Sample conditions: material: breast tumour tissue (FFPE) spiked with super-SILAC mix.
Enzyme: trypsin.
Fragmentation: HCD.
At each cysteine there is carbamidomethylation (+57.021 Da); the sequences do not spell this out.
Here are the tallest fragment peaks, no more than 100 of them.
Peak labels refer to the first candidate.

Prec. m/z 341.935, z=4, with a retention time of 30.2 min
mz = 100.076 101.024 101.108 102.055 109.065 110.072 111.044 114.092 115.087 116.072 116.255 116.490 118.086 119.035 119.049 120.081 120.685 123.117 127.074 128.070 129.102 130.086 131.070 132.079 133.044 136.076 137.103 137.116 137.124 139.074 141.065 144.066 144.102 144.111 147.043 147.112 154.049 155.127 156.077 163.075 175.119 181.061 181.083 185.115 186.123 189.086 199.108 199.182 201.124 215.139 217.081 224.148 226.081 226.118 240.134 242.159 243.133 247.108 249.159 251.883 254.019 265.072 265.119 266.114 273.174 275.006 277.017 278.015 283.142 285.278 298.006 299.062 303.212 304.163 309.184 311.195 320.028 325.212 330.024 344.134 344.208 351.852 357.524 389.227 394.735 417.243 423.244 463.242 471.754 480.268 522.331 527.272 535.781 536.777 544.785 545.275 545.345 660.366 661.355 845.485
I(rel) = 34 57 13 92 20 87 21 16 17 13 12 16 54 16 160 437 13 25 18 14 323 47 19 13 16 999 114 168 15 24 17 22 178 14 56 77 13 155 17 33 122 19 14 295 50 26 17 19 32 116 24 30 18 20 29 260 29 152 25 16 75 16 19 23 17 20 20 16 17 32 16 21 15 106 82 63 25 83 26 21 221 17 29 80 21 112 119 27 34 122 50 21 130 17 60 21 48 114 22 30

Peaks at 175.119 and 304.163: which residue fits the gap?
The gap is 129.044, which matches glutamate (E), residue mass 129.043.

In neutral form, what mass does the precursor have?
Take the m/z, subtract 1.00728, multiply what remains by 4, and you get 1363.711 Da.

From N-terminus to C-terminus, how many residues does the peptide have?
It has 11 residues.

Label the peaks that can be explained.
101.108 = imm K; 102.055 = imm E; 136.076 = imm Y; 175.119 = y1; 249.159 = a2; 273.174 = y4++; 304.163 = y2; 394.735 = y6++; 417.243 = y3; 423.244 = y7++; 471.754 = y8-NH3++; 480.268 = y8++; 535.781 = y9-H2O++; 544.785 = y9++; 545.345 = y4; 660.366 = y5; 845.485 = y7

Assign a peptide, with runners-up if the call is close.
YLENGKDKLER [confident]

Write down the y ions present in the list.
y1, y2, y3, y4, y5, y6, y7, y8 and y9.

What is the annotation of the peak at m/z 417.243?
The peak at m/z 417.243 belongs to y3, i.e. the last 3 residues (LER), charge 1+.

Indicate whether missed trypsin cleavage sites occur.
Number missed: 2, directly after K6 and K8.